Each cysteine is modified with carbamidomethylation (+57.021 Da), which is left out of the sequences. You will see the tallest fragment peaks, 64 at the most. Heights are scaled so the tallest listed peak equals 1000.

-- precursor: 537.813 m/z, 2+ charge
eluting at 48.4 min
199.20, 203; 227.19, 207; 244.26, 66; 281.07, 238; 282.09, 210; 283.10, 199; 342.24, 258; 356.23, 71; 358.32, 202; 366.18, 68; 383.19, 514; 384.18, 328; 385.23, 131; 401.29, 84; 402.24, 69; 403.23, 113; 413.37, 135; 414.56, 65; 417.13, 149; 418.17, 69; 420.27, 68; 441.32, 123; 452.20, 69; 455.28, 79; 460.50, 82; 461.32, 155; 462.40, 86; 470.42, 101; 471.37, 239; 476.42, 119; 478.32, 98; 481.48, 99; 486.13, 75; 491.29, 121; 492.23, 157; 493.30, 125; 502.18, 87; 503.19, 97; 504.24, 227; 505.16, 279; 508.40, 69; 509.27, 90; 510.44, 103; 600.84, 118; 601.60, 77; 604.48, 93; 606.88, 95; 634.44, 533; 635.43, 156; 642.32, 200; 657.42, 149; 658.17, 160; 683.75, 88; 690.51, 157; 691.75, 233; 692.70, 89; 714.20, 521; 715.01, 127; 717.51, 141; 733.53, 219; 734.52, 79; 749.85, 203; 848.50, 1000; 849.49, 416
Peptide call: LLDVYLNPK
Confidence: confident
PTMs: none | Formula: C51H83N11O14 | Calculated mass: 1073.6121 Da | Matched intensity: 37% | Protein's organism: Trypanosoma cruzi | Neutral mass: 1073.611 Da | Residues the ladder does not order: P8-K9
Interpreted peaks: 244.26 is y2; 358.32 is y3; 471.37 is y4; 634.44 is y5; 733.53 is y6; 848.50 is y7; 481.48 is y8 2+; 342.24 is b3; 441.32 is b4; 604.48 is b5; 717.51 is b6; 199.20 is a2; 227.19 is b2 or y2-NH3; 635.43 is y5 13C; 734.52 is y6 13C; 849.49 is y7 13C

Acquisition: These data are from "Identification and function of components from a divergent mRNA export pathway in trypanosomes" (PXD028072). Species: Trypanosoma cruzi Dm28c. The study looks for protein interactors of the mRNA export factors TcSub2 and TceIF4AIII in Trypanosoma cruzi, to find new parts of the trypanosome mRNA maturation and export machinery. Each bait purification is paired with a wild-type control purification. Recorded for this sample: strain: Dm28c; genotype: wild type. Protein digestion was performed with trypsin. The data come from LTQ Orbitrap XL ETD. Fragment m/z values are accurate only to about 0.5.